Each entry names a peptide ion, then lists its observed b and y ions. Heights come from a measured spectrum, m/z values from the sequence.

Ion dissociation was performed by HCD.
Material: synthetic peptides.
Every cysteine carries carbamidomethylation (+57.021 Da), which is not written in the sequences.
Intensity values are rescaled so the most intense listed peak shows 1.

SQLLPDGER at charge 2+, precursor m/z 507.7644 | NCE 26
175.119;0.01 "y1"
216.098;0.41 "b2"
287.135;0.02 "y5 2+"
329.182;0.53 "b3"
361.183;0.06 "y3"
400.219;0.01 "y7 2+"
442.266;0.12 "b4"
476.210;0.07 "y4"
573.263;1.00 "y5"
686.347;0.19 "y6"
799.431;0.35 "y7"

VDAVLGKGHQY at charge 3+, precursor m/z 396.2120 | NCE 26
182.081;0.04 "y1"
215.103;0.19 "b2"
286.140;0.42 "b3"
310.140;0.08 "y2"
345.172;0.04 "y6 2+"
385.208;0.01 "b4"
401.714;0.32 "y7 2+"
439.248;0.01 "b9 2+"
447.199;0.02 "y3"
451.248;0.24 "y8 2+"
486.767;0.41 "y9 2+"
504.220;0.07 "y4"
544.280;1.00 "y10 2+"
632.315;0.04 "y5"
689.337;0.33 "y6"
802.421;0.30 "y7"
901.489;0.03 "y8"

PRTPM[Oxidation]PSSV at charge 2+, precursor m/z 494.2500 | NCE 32
118.086;0.09 "y1"
205.118;0.21 "y2"
254.161;0.20 "b2"
292.150;0.04 "y3"
300.152;0.67 "b5 2+"
348.679;0.06 "b6 2+"
355.209;0.05 "b3"
389.203;0.20 "y4"
392.195;0.11 "b7 2+"
435.711;0.02 "b8 2+"
452.262;0.01 "b4"
599.297;1.00 "b5"
783.382;0.07 "b7"
870.414;0.03 "b8"
890.440;0.01 "y8"

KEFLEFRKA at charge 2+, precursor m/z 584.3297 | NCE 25
218.150;0.08 "y2"
258.145;0.14 "b2"
374.251;0.06 "y3"
405.213;0.10 "b3"
455.761;0.13 "y7 2+"
518.297;0.11 "b4"
520.282;0.39 "y8 2+"
521.319;0.26 "y4"
539.806;0.48 "b8 2+"
647.340;0.13 "b5"
650.362;0.36 "y5"
763.446;0.35 "y6"
910.515;1.00 "y7"
950.509;0.08 "b7"
1039.557;0.79 "y8"

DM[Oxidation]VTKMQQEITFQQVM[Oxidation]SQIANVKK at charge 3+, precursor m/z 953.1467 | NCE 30
147.113;0.40 "y1"
263.070;1.00 "b2"
275.208;0.53 "y2"
362.138;0.40 "b3"
374.276;0.27 "y3"
444.269;0.07 "y8 2+"
463.186;0.40 "b4"
488.319;0.53 "y4"
489.723;0.13 "b8 2+"
517.787;0.13 "y9 2+"
554.244;0.67 "b9 2+"
559.356;0.67 "y5"
567.321;0.07 "y10 2+"
610.786;0.13 "b10 2+"
661.310;0.47 "b11 2+"
672.440;0.33 "y6"
695.380;0.13 "y12 2+"
722.321;0.20 "b6"
734.844;0.13 "b12 2+"
768.914;0.20 "y13 2+"
800.499;0.20 "y7"
819.438;0.13 "y14 2+"
850.380;0.33 "b7"
862.903;0.20 "b14 2+"
887.531;0.67 "y8"
912.437;0.13 "b15 2+"
978.438;0.27 "b8"
1034.566;0.80 "y9"
1107.481;0.40 "b9"
1133.635;0.53 "y10"
1134.080;0.13 "y19 2+"
1220.565;0.33 "b10"
1261.693;0.27 "y11"
1321.613;0.13 "b11"

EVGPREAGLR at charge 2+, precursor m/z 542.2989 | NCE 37
175.119;0.75 "y1"
229.118;0.09 "b2"
286.140;0.01 "b3"
288.203;0.03 "y2"
345.224;0.11 "y3"
399.733;0.08 "y7 2+"
416.262;0.41 "y4"
428.243;0.17 "y8 2+"
477.778;1.00 "y9 2+"
539.294;0.07 "b5"
545.304;0.33 "y5"
668.336;0.10 "b6"
739.373;0.04 "b7"
796.395;0.28 "b8"
798.458;0.02 "y7"
855.480;0.02 "y8"
909.479;0.26 "b9"

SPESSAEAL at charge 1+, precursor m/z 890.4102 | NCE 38
132.102;0.09 "y1"
185.092;0.67 "b2"
203.139;0.09 "y2"
314.135;1.00 "b3"
401.167;0.28 "b4"
488.199;0.07 "b5"
559.236;0.05 "b6"
688.278;0.07 "b7"

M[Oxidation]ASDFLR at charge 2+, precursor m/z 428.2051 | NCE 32
175.119;0.61 "y1"
219.080;0.25 "b2"
288.203;0.37 "y2"
306.112;0.02 "b3"
435.271;0.85 "y3"
550.298;0.39 "y4"
637.330;1.00 "y5"
708.367;0.48 "y6"